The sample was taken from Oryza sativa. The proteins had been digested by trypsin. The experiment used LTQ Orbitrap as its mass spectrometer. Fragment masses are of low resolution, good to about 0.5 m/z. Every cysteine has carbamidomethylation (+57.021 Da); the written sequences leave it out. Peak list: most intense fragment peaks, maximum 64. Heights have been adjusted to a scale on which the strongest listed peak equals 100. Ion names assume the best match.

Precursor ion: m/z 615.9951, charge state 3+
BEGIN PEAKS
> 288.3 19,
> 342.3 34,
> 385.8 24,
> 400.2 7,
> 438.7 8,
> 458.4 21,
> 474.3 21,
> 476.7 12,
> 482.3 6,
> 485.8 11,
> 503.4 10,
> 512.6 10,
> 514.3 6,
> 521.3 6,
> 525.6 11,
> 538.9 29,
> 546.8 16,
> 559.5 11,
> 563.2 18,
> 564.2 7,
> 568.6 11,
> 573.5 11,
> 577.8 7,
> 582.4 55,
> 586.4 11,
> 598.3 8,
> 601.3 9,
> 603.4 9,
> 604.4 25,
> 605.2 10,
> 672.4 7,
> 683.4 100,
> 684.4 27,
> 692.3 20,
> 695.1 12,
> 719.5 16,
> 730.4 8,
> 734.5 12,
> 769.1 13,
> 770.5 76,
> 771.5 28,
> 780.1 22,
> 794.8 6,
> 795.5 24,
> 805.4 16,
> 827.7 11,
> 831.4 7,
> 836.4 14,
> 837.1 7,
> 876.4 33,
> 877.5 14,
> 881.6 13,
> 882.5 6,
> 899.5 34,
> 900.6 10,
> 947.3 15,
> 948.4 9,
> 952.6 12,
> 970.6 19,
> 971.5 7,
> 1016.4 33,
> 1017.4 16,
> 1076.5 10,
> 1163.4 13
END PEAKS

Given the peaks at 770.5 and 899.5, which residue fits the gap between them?
That is a gap of 129.0, so it matches glutamate (E) (residue mass 129.0).

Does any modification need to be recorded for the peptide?
Nope.

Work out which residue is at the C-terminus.
Arginine, R.

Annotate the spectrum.
288.3 is y2+, 458.4 is y4+, 586.4 is y5+, 683.4 is y6+, 342.3 is y6++, 770.5 is y7+, 385.8 is y7++, 899.5 is y8+, 970.6 is y9+, 485.8 is y9++, 521.3 is y10++, 577.8 is y11++, 563.2 is b5+, 692.3 is b6+, 805.4 is b7+, 876.4 is b8+, 438.7 is b8++, 1076.5 is b10+, 538.9 is b10++, 582.4 is b11++, 695.1 is b13++, 780.1 is b15++, 836.4 is b16++, 573.5 is b11-H2O++, 474.3 is b9++ or b4-H2O+, 564.2 is b5+ isotope, 684.4 is y6+ isotope, 771.5 is y7+ isotope, 877.5 is b8+ isotope, 900.6 is y8+ isotope, 971.5 is y9+ isotope

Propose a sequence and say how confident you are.
YKEAAELAAESPQGLLR
Confidence: 0.99
Competing matches: none close

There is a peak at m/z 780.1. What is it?
Peak m/z 780.1 -> b15++: the first 15 residues (YKEAAELAAESPQGL), charge 2+.

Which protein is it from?
Clathrin heavy chain 2 (Os12g0104800, Q2QYW2), residues 390 to 406; it is shared, with other genes numbering 5.

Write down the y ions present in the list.
y2, y4, y5, y6, y7, y8, y9, y10 and y11.